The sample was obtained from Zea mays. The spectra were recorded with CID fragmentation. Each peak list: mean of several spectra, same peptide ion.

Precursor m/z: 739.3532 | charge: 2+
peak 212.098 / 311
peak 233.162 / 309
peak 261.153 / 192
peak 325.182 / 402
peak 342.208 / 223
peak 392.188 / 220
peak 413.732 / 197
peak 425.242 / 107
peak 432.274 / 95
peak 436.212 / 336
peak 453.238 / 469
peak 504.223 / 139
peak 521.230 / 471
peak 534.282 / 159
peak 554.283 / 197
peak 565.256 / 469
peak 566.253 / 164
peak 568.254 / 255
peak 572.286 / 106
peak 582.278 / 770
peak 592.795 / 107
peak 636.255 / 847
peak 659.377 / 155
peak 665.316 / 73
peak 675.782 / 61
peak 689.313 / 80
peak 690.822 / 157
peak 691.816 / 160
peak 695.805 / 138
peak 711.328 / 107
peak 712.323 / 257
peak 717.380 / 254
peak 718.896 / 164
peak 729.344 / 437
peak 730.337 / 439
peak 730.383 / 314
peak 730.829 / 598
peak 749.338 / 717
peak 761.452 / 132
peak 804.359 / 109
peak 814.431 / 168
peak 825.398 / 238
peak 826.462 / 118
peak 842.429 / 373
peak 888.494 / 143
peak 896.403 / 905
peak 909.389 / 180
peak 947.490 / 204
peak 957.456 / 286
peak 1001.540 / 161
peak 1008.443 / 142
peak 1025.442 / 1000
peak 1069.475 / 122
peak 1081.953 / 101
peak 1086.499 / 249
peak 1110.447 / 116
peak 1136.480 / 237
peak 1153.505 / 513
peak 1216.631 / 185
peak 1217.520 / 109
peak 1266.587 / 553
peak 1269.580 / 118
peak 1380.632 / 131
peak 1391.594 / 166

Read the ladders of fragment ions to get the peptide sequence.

Precursor neutral mass is 1476.692 Da (m/z 739.3532, charge state 2+).

The y-ion series, read from the C-terminus, with a start of 19.018 (water plus a proton):
y2 261.153: +242.135 = perhaps E + L/I, or K + N (order unknown)
y3 392.188: +131.035 = M
y4 521.230: +129.042 = E
y5 636.255: +115.025 = D
y6 749.338: +113.083 = L/I
y7 896.403: +147.065 = F
y8 1025.442: +129.039 = E
y9 1153.505: +128.063 = Q
y10 1266.587: +113.082 = L/I
y11 1380.632: +114.045 = N
From the last y ion to the whole peptide (MH+): 97.07 = P

Reading from the N-terminal end, the b series starts at a proton (1.007):
b2 212.098: +211.091 = perhaps N + P (order unknown)
b3 325.182: +113.084 = L/I
b4 453.238: +128.056 = Q
b5 582.278: +129.040 = E
b6 729.344: +147.066 = F
b7 842.429: +113.085 = L/I
b8 957.456: +115.027 = D
b9 1086.499: +129.043 = E
b10 1217.520: +131.021 = M
Delta (MH+ - H2O - last b): 242.17 = a stretch that the mass alone does not identify

Putting the steps together: PNLQEFLDEM(242.135 Da). This is not a full sequence. Any L could be I.

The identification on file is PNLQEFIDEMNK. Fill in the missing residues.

242.135 = NK (calculated 242.138)
Whole peptide: calculated 1476.692 Da, measured 1476.692.

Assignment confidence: firm
Peak identities: 261.153 [y2 +NK], 392.188 [y3 +M], 521.230 [y4 +E], 636.255 [y5 +D], 749.338 [y6 +I], 896.403 [y7 +F], 1025.442 [y8 +E], 1153.505 [y9 +Q], 1266.587 [y10 +L], 1380.632 [y11 +N], 690.822 [y11^2], 212.098 [b2 +PN], 325.182 [b3 +L], 453.238 [b4 +Q], 582.278 [b5 +E], 729.344 [b6 +F], 842.429 [b7 +I], 957.456 [b8 +D], 1086.499 [b9 +E], 1217.520 [b10 +M], 1136.480 [y9-NH3], 568.254 [y9-H2O^2], 436.212 [b4-NH3], 565.256 [b5-NH3], 711.328 [b6-H2O], 712.323 [b6-NH3], 825.398 [b7-NH3], 1069.475 [b9-NH3], 425.242 [a4], 554.283 [a5], 814.431 [a7], 730.337 [p-H2O^2], 730.829 [p-NH3^2], 566.253 [b5-NH3+i]